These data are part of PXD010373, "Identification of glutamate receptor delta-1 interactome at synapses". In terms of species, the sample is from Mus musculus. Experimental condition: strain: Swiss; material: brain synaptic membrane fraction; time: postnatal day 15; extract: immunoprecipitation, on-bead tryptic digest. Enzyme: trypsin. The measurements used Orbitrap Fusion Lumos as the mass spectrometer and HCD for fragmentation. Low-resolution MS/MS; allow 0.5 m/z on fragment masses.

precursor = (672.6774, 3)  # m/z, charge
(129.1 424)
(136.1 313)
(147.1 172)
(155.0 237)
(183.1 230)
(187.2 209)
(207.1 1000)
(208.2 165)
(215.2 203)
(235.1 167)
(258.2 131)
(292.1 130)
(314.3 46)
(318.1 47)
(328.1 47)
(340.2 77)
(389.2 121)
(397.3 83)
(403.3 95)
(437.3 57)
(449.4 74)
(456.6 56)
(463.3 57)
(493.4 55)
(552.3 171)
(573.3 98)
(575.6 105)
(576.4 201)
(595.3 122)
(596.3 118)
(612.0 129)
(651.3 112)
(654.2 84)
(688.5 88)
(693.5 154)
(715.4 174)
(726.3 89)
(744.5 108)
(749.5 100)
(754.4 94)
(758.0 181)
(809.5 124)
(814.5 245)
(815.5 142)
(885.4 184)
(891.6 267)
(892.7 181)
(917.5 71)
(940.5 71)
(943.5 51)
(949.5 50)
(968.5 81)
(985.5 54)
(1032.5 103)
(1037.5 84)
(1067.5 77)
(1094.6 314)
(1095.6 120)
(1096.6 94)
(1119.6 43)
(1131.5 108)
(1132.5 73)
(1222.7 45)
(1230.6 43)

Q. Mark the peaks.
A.
- y1-H2O, 129.1
- Imm-Y, 136.1
- y1, 147.1
- a2, 207.1
- b2, 235.1
- y2-H2O, 258.2
- b3, 292.1
- y3 or b4, 389.2
- y4, 552.3
- y11²⁺, 612.0
- y5, 651.3
- y12²⁺, 693.5
- y13²⁺, 758.0
- y7, 809.5
- y14²⁺ or b15²⁺, 814.5
- y16²⁺, 891.6
- y8, 940.5
- y9, 1037.5
- y10, 1094.6
- y10 isotope, 1095.6
- y11, 1222.7

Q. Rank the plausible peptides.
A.
* SFGPIEYKGPMSAVYIEK (confident)

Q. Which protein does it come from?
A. Thioredoxin domain-containing protein 11 (Txndc11, Q8K2W3), residues 186 to 203.

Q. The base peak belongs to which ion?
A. What appears at m/z 207.1 is a2, namely the first 2 residues (SF), charge 1+, minus CO.